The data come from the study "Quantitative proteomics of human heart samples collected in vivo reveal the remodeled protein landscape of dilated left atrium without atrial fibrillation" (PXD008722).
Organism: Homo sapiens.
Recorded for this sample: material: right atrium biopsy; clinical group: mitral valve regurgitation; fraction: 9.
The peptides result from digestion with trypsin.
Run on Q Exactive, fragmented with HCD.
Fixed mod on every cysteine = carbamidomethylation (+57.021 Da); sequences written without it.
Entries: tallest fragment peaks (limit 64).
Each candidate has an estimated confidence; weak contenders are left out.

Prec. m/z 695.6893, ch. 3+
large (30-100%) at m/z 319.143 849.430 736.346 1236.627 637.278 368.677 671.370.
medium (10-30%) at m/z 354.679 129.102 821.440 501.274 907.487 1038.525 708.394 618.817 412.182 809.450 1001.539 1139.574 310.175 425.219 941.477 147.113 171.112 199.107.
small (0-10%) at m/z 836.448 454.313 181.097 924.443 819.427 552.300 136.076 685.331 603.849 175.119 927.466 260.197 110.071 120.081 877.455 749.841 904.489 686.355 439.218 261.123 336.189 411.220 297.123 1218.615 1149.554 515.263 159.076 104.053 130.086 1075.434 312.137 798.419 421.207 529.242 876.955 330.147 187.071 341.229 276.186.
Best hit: NRHNDVIPTMAQGVIEYK [99%]
Mass error: -0.6 ppm | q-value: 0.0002 | Source protein: [Pyruvate dehydrogenase (acetyl-transferring)] kinase isozyme 1, mitochondrial (PDK1, Q15118) | Protein positions: 147-164 | Precursor neutral mass: 2084.046 Da
Annotated peaks: 147.113 [y1]; 310.175 [y2]; 439.218 [y3]; 552.300 [y4]; 708.394 [y6]; 836.448 [y7]; 907.487 [y8]; 1038.525 [y9]; 1139.574 [y10]; 1236.627 [y11]; 618.817 [y11^2]; 637.278 [b5]; 319.143 [b5^2]; 736.346 [b6]; 368.677 [b6^2]; 849.430 [b7]; 425.219 [b7^2]; 129.102 [y1-18]; 130.086 [y1-17]; 421.207 [y3-18]; 819.427 [y7-17]; 1218.615 [y11-18]; 515.263 [b9-18^2]; 821.440 [a7]; 171.112 [int(PT-28)]; 181.097 [int(PT-18)]; 199.107 [int(PT)]; 312.137 [int(PTM-18)]; 330.147 [int(PTM)]; 529.242 [int(PTMAQ)]; 104.053 [imm(M)]; 110.071 [imm(H)]; 136.076 [imm(Y)]